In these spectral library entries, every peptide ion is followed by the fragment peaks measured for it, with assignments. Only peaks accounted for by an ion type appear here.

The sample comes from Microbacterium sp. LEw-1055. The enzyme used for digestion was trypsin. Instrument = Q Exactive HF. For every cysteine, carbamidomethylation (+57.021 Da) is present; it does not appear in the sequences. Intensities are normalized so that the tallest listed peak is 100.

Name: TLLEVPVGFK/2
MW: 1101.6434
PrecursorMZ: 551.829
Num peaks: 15
86.097 30 L/I immonium
120.081 3 F immonium
129.103 3 y1-H2O
147.112 3 y1
187.144 100 a2
197.128 4 b2-H2O
215.139 34 b2
243.133 12 int(LE)
254.149 3 int(PVG)
351.204 12 y3
401.216 2 int(PVGF)
547.325 40 y5
646.391 9 y6
775.430 8 y7
888.518 11 y8
Assignment confidence: high, 99%

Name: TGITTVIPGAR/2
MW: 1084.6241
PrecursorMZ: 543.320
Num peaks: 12
86.097 100 L/I immonium
159.077 9 b2
175.120 6 y1
215.139 2 int(IT)
226.120 3 int(PGA)
272.161 7 b3
383.203 11 y4-NH3
400.231 24 y4
513.319 16 y5
612.386 15 y6
713.432 17 y7
814.475 19 y8
Assignment confidence: high, 99%

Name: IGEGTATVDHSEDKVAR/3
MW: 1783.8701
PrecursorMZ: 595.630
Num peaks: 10
143.118 26 a2
171.112 77 b2
175.119 90 y1
187.071 74 int(GE)
246.155 37 y2
345.225 31 y3
473.319 88 y4
588.348 25 y5
804.419 75 y7
941.477 100 y8
Assignment confidence: high, 99%